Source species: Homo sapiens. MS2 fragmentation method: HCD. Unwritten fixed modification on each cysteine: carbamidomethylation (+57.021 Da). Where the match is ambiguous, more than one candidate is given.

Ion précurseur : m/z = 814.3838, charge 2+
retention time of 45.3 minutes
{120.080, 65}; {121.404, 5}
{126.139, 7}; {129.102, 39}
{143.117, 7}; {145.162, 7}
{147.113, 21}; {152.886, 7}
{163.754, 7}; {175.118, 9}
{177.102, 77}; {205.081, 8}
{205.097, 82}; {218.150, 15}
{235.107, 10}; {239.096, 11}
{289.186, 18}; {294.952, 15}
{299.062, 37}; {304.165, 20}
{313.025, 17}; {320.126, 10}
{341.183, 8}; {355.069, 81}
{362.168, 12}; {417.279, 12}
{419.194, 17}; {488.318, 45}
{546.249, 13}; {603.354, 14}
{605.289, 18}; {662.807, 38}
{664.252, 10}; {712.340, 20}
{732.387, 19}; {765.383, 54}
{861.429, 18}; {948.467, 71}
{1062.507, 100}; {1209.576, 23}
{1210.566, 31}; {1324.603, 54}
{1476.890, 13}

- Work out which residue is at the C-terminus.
  Lysine (K)

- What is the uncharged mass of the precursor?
  Result 1626.753 Da; calc: (m/z − 1.00728) × 2.

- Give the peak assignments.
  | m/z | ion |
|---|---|
| 120.080 | F immonium |
| 129.102 | y1-H2O |
| 147.113 | y1 |
| 177.102 | a2 |
| 205.097 | b2 |
| 218.150 | y2 |
| 289.186 | y3 |
| 304.165 | b3 |
| 362.168 | internal FVD |
| 417.279 | y4 |
| 419.194 | b4 |
| 488.318 | y5 |
| 603.354 | y6 |
| 605.289 | y11^2+ |
| 662.807 | y12^2+ |
| 712.340 | y13^2+ |
| 732.387 | y7 |
| 861.429 | y8 |
| 948.467 | y9 |
| 1062.507 | y10 |
| 1209.576 | y11 |
| 1324.603 | y12 |

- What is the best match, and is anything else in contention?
  GFVDFNSEEDAKAAK
Estimated confidence: 99%
Other possibilities: n/a

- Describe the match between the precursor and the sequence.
  Theoretical m/z = 814.3836, thus error = +0.3 ppm.

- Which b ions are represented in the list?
  b2, b3 and b4.

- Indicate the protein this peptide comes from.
  Nucleolin (NCL, P19338), residues 613 to 627.

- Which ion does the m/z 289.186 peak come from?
  Peak m/z 289.186 -> y3: the last 3 residues (AAK), charge 1+.